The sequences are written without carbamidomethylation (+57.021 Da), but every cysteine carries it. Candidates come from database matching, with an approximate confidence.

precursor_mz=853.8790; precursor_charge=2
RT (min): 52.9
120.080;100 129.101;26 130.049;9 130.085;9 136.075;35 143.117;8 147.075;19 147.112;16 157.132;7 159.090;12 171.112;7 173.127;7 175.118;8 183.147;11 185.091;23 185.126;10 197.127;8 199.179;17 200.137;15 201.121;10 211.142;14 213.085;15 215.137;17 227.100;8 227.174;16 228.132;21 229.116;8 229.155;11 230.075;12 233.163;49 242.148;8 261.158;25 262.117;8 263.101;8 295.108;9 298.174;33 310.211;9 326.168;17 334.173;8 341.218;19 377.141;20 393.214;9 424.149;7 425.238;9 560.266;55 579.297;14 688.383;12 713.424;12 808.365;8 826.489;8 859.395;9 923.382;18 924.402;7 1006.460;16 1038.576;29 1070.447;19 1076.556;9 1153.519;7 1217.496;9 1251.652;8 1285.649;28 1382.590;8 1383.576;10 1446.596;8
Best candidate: IFNDFFDNDWM[Oxidation]VK (0.99)
Elemental formula: C80H107N17O23S
Mass error: -0.7 ppm
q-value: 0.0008
Measured neutral mass: 1705.743 Da
Peptide ends: one end was not made by the enzyme
Assigned peaks: {"immonium F": 120.080, "a2": 233.163, "y1-H2O": 129.101, "b2": 261.158, "internal FND": 377.141, "y8": 1070.447, "y7": 923.382, "y8-CH4SO": 1006.460, "y1": 147.112, "y4": 579.297, "immonium W": 159.090, "y2-NH3": 229.155, "y3": 393.214, "y1-NH3": 130.085, "y7-CH4SO": 859.395, "y11-CH4SO": 1382.590, "y11": 1446.596, "y6": 808.365, "y9-CH4SO": 1153.519}

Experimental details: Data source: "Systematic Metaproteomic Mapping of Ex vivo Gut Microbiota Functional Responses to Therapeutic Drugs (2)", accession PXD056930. Proteins were subjected to digestion with trypsin. Spectra were recorded on Orbitrap Exploris 480 using HCD fragmentation.